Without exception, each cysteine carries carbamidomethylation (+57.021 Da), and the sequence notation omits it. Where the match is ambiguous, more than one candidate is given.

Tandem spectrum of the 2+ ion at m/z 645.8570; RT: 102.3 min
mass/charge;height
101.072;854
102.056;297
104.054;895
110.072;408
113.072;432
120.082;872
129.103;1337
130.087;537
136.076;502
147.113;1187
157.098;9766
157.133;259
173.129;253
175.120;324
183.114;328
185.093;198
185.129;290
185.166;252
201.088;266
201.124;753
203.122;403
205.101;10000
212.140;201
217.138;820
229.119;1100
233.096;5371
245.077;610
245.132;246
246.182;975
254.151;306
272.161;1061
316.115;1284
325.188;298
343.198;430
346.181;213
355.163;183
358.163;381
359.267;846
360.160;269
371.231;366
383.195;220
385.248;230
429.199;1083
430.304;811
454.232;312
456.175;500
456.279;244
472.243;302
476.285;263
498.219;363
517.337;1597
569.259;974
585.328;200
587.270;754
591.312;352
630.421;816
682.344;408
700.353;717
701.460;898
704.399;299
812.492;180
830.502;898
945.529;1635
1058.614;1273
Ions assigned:
102.056: immonium E
104.054: immonium M
129.103: y(1)-H2O
130.087: y(1)-NH3
147.113: y(1)
157.133: AI-CO internal
173.129: IS-CO internal
183.114: IS-H2O internal
185.129: AI internal
201.088: EA internal
201.124: IS internal
205.101: a(2)
217.138: ML-CO internal
229.119: LD internal
233.096: b(2)
245.077: DE internal
245.132: ML internal
246.182: y(2)
254.151: AIS-H2O internal
272.161: AIS internal
316.115: DEA internal
343.198: AISA internal
346.181: b(3)
358.163: LDE internal
359.267: y(3)
360.160: MLD internal
371.231: SALV internal
385.248: ISAL internal
429.199: LDEA internal
430.304: y(4)
517.337: y(5)
630.421: y(6)
701.460: y(7)
812.492: y(8)-H2O
830.502: y(8)
945.529: y(9)
1058.614: y(10)
Proposed sequence: TMLDEAISALVK (confidence 0.99)
Calculated monoisotopic mass: 1289.6901 Da; Mass error: +7.2 ppm; Measured neutral mass: 1289.699 Da

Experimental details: Species in the dataset: Candidatus Kuenenia stuttgartensis and Candidatus Brocadia sapporoensis. Sample conditions: material: enrichment culture biomass. Digestion: trypsin. Acquisition: HCD on Q Exactive.